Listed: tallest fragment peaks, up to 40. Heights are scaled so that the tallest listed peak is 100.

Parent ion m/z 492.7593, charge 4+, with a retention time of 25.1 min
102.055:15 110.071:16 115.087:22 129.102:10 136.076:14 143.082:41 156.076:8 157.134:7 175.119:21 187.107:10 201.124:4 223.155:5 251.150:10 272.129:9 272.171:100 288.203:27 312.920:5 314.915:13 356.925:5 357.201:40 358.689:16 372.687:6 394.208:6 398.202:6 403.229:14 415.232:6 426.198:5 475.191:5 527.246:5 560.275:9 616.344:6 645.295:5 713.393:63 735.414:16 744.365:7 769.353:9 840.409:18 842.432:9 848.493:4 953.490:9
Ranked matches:
1. HKSYEVLAIEEGPKDPR: 90%
Modified residues: none | Molecular formula: C87H138N24O28 | Theoretical neutral mass: 1967.0112 Da | Mass error: -1.6 ppm | Share of listed intensity explained: 31% | Backbone bonds with an ion: 4 of 16 | Protein match: Uncharacterized protein (BN1205_092960, B6K9X9) | Position in protein: 138-154 | Taxon: Toxoplasma gondii | Neutral mass: 1967.008 Da | Stretches of unproven order: H1-E5, L7-D15
Identified fragments:
102.055: imm. E
110.071: imm. H
136.076: imm. Y
175.119: y1
272.171: y2
372.687: b6++
398.202: internal GPKD
645.295: b5
744.365: b6

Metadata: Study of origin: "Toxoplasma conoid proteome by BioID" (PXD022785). Material from Toxoplasma gondii RH was analysed. Sample details: strain: RH Δku80 TATi; material: tachyzoites; treatment: biotin; dose: 150 µM; time: 24 h; medium: ED1 medium in human foreskin fibroblasts; extract: streptavidin pulldown. The proteins had been digested by trypsin. Instrument used: Q Exactive.